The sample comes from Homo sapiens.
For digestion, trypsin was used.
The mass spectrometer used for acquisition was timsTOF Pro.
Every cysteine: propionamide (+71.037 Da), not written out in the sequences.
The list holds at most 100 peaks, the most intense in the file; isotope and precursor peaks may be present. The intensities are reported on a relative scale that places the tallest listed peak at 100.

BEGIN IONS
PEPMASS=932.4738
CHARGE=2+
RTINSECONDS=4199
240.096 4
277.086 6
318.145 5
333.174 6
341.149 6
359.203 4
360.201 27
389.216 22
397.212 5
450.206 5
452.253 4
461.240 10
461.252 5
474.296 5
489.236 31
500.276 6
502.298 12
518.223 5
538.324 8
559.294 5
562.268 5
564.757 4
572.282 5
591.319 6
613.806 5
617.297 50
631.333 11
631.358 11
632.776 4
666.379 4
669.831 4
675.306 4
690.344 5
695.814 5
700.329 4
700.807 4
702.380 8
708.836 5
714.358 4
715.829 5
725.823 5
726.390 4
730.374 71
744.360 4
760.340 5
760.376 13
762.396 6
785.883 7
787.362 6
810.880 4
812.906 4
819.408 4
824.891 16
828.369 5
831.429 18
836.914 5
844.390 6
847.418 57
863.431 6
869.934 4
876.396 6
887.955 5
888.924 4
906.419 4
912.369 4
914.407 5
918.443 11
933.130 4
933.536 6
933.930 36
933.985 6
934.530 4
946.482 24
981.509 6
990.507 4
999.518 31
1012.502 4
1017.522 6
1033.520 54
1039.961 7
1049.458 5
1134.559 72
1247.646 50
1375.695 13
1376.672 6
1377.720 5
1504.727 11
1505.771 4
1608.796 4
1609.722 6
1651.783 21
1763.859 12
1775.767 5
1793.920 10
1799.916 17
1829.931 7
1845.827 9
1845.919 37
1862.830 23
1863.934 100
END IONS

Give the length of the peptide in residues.
Number of residues: 16.

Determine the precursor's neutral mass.
By the relation M = (m/z − 1.00728) × 2, M is 1862.933 Da.

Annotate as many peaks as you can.
389.216: y3
502.298: y4
631.333: y5
760.376: y6
847.418: y7
946.482: y8
1033.520: y9
1134.559: y10
1247.646: y11
1375.695: y12
1504.727: y13
1651.783: y14
360.201: b3
489.236: b4
617.297: b5
730.374: b6
831.429: b7
918.443: b8
1017.522: b9
744.360: y13-NH3(2+)
666.379: b6-CH4SO
999.518: b9-H2O
461.240: a4
702.380: a6
1863.934: prec
277.086: int. M[Oxidation]E
518.223: int. LM[Oxidation]EQ

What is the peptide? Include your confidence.
VLM[Oxidation]EQLTSVSEELDVR
Reliability: 99%
Runners-up: none

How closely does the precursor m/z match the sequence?
m/z (calc) = 932.4720; error = +1.9 ppm.

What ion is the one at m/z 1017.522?
At m/z 1017.522 the ion is b9, which denotes the first 9 residues (VLMEQLTSV), charge 1+.